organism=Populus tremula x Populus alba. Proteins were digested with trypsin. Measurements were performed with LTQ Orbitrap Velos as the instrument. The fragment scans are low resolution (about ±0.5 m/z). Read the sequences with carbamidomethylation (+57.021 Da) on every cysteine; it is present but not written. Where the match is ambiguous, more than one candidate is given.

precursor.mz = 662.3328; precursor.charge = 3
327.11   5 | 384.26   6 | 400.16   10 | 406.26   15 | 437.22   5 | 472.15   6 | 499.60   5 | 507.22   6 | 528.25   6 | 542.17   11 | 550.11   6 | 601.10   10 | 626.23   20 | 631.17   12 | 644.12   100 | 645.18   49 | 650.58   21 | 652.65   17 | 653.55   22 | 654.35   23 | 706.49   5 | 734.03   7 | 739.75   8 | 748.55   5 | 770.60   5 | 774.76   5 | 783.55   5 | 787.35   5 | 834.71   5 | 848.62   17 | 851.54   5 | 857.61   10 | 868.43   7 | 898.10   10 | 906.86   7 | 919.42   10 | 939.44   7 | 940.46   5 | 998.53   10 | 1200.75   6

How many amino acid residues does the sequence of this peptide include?
18 residues long.

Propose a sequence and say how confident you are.
ATVFATDNILATLM(ox)CATR (confidence 0.99)

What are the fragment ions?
{"384.26": "y6²⁺", "507.22": "y4", "601.10": "b12-H2O²⁺", "654.35": "y5", "706.49": "b7", "748.55": "y13²⁺", "848.62": "y15-H2O²⁺", "851.54": "y7-NH3", "857.61": "y15²⁺", "868.43": "y7", "898.10": "y16-H2O²⁺", "906.86": "y16²⁺", "939.44": "y8", "940.46": "y8 M+1"}

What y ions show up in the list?
y4, y5, y6, y7, y8, y13, y15 and y16.

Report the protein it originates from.
Eukaryotic translation initiation factor 3 subunit D (POPTR_011G053500, A0A2K1YFW4, Populus trichocarpa), residues 252 to 269 (shared; other genes: 4).

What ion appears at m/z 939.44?
That peak, m/z 939.44, is y8: the last 8 residues (ATLMCATR), charge 1+.

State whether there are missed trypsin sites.
None.